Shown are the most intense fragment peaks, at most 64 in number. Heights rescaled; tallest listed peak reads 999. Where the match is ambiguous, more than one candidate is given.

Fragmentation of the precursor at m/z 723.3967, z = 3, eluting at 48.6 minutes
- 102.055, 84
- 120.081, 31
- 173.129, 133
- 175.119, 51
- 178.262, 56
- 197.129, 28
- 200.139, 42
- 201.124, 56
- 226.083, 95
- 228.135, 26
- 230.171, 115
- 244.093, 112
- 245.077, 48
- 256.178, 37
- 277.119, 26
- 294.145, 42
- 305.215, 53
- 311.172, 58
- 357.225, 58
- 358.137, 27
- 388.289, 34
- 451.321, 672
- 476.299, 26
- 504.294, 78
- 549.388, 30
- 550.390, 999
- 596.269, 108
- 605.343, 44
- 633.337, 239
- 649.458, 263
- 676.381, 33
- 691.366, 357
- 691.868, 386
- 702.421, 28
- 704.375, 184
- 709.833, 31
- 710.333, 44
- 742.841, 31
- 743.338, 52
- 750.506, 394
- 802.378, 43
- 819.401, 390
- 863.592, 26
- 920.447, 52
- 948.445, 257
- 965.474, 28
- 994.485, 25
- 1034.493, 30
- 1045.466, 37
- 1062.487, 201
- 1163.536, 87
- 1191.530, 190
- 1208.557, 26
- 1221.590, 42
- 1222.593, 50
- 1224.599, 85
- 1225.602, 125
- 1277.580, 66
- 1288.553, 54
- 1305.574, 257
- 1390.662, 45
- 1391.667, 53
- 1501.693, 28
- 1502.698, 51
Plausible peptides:
1. RVTFEADENENITVVK[+304.2071] (90%)
Explained intensity: 77%
Bond coverage: 14 of 15
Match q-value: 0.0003
Taxon: Mus musculus
Labelled peaks: y1 451.321; y2 550.390; y3 649.458; y4 750.506; y5 863.592; b2 256.178; b3 357.225; b4 504.294; b5 633.337; b6 704.375; b7 819.401; b8 948.445; b9 1062.487; b10 1191.530; b10++ 596.269; b11 1305.574; b12++ 709.833; b2-NH3++ 120.081; b7-NH3 802.378; b9-NH3 1045.466; b11-NH3 1288.553; b13-H2O 1501.693; a4 476.299; a5 605.343; a6 676.381; a8 920.447; a9 1034.493; a10 1163.536; a11 1277.580; internal-VT-CO 173.129; internal-NI-CO 200.139; internal-VT 201.124; internal-EN-H2O 226.083; internal-NI 228.135; internal-EN 244.093; internal-DE 245.077; internal-FE 277.119; internal-NEN 358.137; imm(E) 102.055; intact tag 305.215; b12++ isotope 710.333; b13-H2O isotope 1502.698

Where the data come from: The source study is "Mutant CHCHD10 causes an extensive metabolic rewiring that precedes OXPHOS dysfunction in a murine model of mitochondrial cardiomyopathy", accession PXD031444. The sample derives from Mus musculus. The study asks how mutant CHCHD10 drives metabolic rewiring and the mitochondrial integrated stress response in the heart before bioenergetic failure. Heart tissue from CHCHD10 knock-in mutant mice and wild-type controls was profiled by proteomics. Experimental condition: material: heart. Peptides were produced with trypsin as the protease. The fragmentation method was HCD, and the measurements were made on Orbitrap Fusion Lumos.